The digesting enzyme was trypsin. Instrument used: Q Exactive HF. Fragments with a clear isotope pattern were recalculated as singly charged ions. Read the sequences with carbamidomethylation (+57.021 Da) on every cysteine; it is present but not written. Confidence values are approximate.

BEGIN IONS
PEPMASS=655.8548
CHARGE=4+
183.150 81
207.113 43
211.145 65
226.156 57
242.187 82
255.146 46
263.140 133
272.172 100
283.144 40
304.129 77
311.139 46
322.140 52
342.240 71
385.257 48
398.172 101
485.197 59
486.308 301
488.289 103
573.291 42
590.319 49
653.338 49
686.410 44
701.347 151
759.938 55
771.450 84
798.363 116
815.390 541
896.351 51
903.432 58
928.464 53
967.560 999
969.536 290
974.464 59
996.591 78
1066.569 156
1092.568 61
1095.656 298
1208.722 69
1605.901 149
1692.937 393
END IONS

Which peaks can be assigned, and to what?
y2 +PR at 272.172, y3 +L at 385.257, y4 +T at 486.308, y9 at 967.560, y10 +K at 1095.656, y12^2 +YL at 686.410, y13^2 +F at 759.938, y14 +S at 1605.901, y15 +S at 1692.937, b5 at 573.291, b6 +Q at 701.347, b7 +N at 815.390, y2-NH3 at 255.146, b2-NH3 at 211.145, b7-NH3 at 798.363, internal-KP at 226.156, internal-LK at 242.187, internal-FY-CO at 283.144, internal-SSF-H2O at 304.129, internal-FY at 311.139, internal-SSF at 322.140, internal-SFY at 398.172

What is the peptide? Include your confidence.
KVEESQNISSFYLKPVDGITLPR (99%)

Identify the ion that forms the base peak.
You are looking at y9 at m/z 967.560, which corresponds to the last 9 residues (PVDGITLPR), charge 1+.